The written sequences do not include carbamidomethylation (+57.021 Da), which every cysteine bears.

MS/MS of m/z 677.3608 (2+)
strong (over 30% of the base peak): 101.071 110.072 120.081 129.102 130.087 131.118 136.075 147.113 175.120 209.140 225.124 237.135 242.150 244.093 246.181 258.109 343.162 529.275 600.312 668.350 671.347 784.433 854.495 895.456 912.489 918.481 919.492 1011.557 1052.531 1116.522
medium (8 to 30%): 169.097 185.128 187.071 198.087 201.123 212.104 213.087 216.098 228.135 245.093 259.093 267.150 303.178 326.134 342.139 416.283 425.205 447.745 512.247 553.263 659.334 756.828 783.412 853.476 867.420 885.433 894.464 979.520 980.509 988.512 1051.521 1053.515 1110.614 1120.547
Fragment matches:
* 175.120 = y1
* 303.178 = y2
* 529.275 = y4
* 600.312 = y5
* 671.347 = y6
* 784.433 = y7
* 912.489 = y8
* 1011.557 = y9
* 1110.614 = y10
* 244.093 = b2
* 343.162 = b3
* 512.247 = y4-NH3
* 895.456 = y8-NH3
* 447.745 = y8-H2O++
* 326.134 = b3-NH3
* 425.205 = b4-NH3
* 553.263 = b5-NH3
* 101.071 = a1
* 216.098 = a2
* 668.350 = prec-H2O++
Possible peptides:
* QDVVQLAAPEQR [very high]
Calculated mass: 1352.7048 Da | Error: +1.6 ppm | Intensity explained: 36% | Bond coverage: 9 of 11 | Protein: UDP-N-acetylglucosamine--N-acetylmuramyl-(pentapeptide) pyrophosphoryl-undecaprenol N-acetylglucosamine transferase (murG, Q9KPG7)

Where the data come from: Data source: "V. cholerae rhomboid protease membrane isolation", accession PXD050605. Sample origin: Vibrio cholerae O1 biovar El Tor str. N16961. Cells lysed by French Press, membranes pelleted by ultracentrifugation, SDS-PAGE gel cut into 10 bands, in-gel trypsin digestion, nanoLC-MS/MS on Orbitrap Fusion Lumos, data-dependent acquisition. The protease here was trypsin. Spectra were acquired on Orbitrap Fusion Lumos.